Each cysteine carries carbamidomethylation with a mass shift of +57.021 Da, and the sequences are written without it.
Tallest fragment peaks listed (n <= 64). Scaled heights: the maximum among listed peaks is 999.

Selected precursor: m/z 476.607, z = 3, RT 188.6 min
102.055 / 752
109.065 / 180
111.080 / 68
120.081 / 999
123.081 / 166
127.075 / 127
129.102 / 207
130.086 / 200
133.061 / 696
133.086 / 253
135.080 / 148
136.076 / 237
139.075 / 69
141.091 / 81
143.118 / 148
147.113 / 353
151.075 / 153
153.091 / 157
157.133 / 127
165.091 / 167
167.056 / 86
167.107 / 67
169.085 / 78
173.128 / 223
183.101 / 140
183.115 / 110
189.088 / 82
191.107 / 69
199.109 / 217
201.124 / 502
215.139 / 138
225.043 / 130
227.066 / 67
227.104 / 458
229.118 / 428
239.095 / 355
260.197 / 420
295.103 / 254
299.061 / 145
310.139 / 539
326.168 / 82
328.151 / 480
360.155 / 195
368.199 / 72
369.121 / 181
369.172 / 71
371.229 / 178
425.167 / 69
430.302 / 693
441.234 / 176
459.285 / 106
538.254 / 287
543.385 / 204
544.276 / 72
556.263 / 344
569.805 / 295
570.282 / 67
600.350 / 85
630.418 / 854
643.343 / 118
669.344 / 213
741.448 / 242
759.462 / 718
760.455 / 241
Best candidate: LDPETLESLGLIK, secure, 99%
Mods: none | Chemical formula: C64H110N14O22 | Monoisotopic mass: 1426.7919 Da | Share of listed intensity explained: 50% | Bonds covered: 9 of 12 | Source protein: THO complex subunit 2 (THOC2, Q8NI27) | Measured neutral mass: 1426.799 Da
Marked peaks:
ion	m/z
y1	147.11
y2	260.20
y4	430.30
y5	543.39
y6	630.42
y7	759.46
y11 2+	600.35
b2	229.12
b3	326.17
b5	556.26
b6	669.34
y1-H2O	129.10
y1-NH3	130.09
y7-H2O	741.45
y7-H2O 2+	371.23
b5-H2O	538.25
a2	201.12
internal PET-H2O	310.14
internal PET	328.15
internal PETL	441.23
imm. E	102.06

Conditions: Derived from Homo sapiens. Conditions of this sample: material: prostate tissue (FFPE); method: Super-SILAC spike-in, Q Exactive; extract: whole cell protein extract, FASP, SAX fractionated. Proteolysis: trypsin. Fragmentation = HCD.